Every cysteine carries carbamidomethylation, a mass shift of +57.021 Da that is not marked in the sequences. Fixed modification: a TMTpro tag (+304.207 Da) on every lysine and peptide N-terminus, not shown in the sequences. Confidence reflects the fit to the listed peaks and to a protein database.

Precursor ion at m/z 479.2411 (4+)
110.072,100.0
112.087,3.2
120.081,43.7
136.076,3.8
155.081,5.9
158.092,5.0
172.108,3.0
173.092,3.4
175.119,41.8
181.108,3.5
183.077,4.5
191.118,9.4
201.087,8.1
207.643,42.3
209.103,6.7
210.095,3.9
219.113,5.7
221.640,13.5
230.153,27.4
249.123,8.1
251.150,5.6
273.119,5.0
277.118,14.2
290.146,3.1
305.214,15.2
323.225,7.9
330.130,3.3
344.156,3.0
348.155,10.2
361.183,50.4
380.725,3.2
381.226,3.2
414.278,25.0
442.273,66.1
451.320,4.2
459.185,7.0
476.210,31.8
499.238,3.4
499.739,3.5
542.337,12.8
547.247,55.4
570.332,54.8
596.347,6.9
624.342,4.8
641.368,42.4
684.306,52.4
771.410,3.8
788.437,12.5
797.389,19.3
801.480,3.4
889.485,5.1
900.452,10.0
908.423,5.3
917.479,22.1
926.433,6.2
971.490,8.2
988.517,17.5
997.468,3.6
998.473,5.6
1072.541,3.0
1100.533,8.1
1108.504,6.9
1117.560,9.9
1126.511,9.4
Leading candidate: HQAFEAELHAN(deam)ADR
Estimated probability: 99%
PTMs: deamidation on N11
Intensity explained: 88%
Backbone bonds with an ion: 13 of 13
Neutral mass: 1912.935 Da
Order taken from the database: none
Ion assignments:
175.119	y1
290.146	y2
361.183	y3
476.210	y4
547.247	y5
684.306	y6
797.389	y7
926.433	y8
997.468	y9
499.238	y9 2+
1126.511	y10
442.273	b1
221.640	b1 2+
570.332	b2
641.368	b3
788.437	b4
917.479	b5
988.517	b6
1117.560	b7
158.092	y1-NH3
273.119	y2-NH3
344.156	y3-NH3
459.185	y4-NH3
908.423	y8-H2O
1108.504	y10-H2O
624.342	b3-NH3
771.410	b4-NH3
900.452	b5-NH3
971.490	b6-NH3
1100.533	b7-NH3
414.278	a1
542.337	a2
889.485	a5
173.092	int(EA-CO)
181.108	int(HA-CO)
183.077	int(EA-H2O)
191.118	int(AF-CO)
201.087	int(EA)
209.103	int(HA)
219.113	int(AF)
249.123	int(FE-CO)
251.150	int(LH)
277.118	int(FE)
330.130	int(EAE)
348.155	int(AFE)
110.072	imm(H)
112.087	imm(R-NH3)
120.081	imm(F)
305.214	tag ion
499.739	y9 2+ isotope

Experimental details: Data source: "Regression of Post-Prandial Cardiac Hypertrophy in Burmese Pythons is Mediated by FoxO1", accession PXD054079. The sample was prepared from Python bivittatus. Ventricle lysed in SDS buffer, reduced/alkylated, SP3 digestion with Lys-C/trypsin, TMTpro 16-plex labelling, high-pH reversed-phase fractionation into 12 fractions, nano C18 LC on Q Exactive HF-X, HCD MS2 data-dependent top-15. Sample details: material: heart ventricle tissue; mixed: pooled feeding timepoints (TMT multiplex). Digestion: trypsin. The mass spectrometer used for acquisition was Q Exactive HF-X. Fragments with a clear isotope pattern were recalculated as singly charged ions.